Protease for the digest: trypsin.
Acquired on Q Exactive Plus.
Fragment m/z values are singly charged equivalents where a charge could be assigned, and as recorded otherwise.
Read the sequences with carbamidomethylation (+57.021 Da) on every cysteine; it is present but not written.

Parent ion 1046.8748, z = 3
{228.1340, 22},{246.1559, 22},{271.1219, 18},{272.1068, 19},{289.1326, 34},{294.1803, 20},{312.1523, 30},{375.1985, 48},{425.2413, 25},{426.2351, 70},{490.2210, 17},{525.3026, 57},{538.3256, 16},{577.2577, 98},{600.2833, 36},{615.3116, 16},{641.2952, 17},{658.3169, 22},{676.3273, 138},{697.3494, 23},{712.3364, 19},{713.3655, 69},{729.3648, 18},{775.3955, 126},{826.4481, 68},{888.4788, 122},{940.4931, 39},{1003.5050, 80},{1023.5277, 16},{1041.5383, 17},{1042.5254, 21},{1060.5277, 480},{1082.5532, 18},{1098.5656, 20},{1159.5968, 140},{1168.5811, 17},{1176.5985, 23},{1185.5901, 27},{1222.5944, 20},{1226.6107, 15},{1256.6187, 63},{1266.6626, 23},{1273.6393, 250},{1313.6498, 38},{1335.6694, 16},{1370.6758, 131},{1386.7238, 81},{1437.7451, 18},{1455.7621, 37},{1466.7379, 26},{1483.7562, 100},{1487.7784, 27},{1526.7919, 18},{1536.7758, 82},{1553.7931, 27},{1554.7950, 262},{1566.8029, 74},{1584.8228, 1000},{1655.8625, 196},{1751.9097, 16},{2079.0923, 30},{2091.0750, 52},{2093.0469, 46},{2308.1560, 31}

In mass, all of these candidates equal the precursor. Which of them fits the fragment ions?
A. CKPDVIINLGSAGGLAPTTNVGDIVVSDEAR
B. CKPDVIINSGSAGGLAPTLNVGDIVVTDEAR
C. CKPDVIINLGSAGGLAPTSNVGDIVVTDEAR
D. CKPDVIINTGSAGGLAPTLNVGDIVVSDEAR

Option D. Matched b and y ions stand at 18 for A, 8 for B, 9 for C and 28 for D.

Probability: 98%
Marked peaks: IN internal (228.1340); y2 (246.1559); b2-18 (271.1219); b2-17 (272.1068); b2 (289.1326); y3 (375.1985); PDVI internal (425.2413); PTLN internal (426.2351); y4 (490.2210); PTLNV internal (525.3026); PDVII internal (538.3256); y5 (577.2577); b5 (600.2833); y6-18 (658.3169); y6 (676.3273); b6 (713.3655); y7 (775.3955); b7 (826.4481); y8 (888.4788); b8 (940.4931); y9 (1003.5050); b9-18 (1023.5277); b9 (1041.5383); y10-18 (1042.5254); y10 (1060.5277); b10 (1098.5656); y11 (1159.5968); b11 (1185.5901); y12 (1273.6393); b13 (1313.6498); b14 (1370.6758); y13 (1386.7238); a15 (1455.7621); b15-17 (1466.7379); b15 (1483.7562); y14 (1487.7784); a16 (1526.7919); b16-18 (1536.7758); b16 (1554.7950); y15-18 (1566.8029); y15 (1584.8228); y16 (1655.8625); y17-17 (1751.9097); b21 (2079.0923)